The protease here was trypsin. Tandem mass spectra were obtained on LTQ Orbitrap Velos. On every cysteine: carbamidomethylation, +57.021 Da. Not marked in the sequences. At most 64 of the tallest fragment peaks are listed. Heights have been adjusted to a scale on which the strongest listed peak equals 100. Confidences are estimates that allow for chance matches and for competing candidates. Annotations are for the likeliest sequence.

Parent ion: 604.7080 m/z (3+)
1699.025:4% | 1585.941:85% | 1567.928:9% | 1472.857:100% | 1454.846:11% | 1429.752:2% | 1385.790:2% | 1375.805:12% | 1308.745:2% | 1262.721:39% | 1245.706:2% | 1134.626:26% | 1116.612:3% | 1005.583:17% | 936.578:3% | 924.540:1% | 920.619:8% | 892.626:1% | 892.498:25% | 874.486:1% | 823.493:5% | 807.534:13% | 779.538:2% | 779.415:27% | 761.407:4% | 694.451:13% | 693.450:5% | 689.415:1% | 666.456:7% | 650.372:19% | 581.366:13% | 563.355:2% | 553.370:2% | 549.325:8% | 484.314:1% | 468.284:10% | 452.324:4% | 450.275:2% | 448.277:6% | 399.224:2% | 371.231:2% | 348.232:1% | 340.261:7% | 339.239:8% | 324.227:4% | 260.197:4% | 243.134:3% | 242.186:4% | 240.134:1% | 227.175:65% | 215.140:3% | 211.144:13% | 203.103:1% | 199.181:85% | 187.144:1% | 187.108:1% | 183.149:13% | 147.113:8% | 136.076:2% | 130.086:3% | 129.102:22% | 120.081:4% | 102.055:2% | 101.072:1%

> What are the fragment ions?
1472.86 y13, 1585.94 y14, 199.18 a2, 227.18 b2, 1262.72 y11, 779.42 y7, 1134.63 y10, 892.50 y8, 129.10 y1-H2O, 650.37 y6, 1005.58 y9, 183.15 internal LP-CO, 807.53 b7, 694.45 internal PLKEIL, 581.37 internal PLKEI, 211.14 internal LP, 1375.81 y12, 1454.85 y13-H2O, 468.28 internal PLKE, 1567.93 y14-H2O, 920.62 b8, 339.24 internal PLK, 147.11 y1, 549.33 y5, 340.26 b3, 448.28 y4, 260.20 y2, 452.32 internal LPLK, 1699.03 y15, 242.19 y2-H2O, 761.41 y7-H2O, 324.23 internal ILP, 1116.61 y10-H2O, 130.09 y1-NH3, 243.13 internal EI, 215.14 internal EI-CO, 102.06 imm E, 779.54 a7, 371.23 internal LKE, 484.31 internal LKEI, 892.63 a8, 203.10 internal TT, 874.49 y8-H2O

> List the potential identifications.
LILPLKEILETTTSLK, 0.99

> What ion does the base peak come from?
At m/z 1472.857 the ion is y13, which denotes the last 13 residues (PLKEILETTTSLK), charge 1+.

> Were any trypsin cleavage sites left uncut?
Missed after K6; count 1.